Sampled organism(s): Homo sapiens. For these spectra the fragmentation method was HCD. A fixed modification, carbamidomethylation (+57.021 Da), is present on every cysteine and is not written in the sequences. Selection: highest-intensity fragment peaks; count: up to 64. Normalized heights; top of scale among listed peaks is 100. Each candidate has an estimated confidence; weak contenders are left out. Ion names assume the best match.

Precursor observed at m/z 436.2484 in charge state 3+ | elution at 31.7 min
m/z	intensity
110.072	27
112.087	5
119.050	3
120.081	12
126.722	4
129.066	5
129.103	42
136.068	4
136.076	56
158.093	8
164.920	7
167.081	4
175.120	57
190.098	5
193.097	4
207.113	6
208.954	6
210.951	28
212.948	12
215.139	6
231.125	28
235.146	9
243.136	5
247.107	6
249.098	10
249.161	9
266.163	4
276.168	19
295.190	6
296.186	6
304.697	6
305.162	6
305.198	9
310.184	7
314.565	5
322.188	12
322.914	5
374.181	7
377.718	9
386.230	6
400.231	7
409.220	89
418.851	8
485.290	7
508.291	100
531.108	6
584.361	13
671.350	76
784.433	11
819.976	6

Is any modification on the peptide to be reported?
No reportable modification.

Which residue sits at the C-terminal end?
The residue is arginine (R).

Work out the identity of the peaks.
y1 (175.120), y2 (322.188), y3 (409.220), y4 (508.291), y5 (671.350), y6 (784.433), b2(2+) (129.103), b6(2+) (400.231), y1-NH3 (158.093), y2-NH3 (305.162), b5-NH3(2+) (310.184), internal EL-CO (215.139), internal EL (243.136), internal KH (266.163), immonium H (110.072), immonium R-NH3 (112.087), immonium F (120.081), immonium Y (136.076)

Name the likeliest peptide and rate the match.
KKHELYVSFR (99%)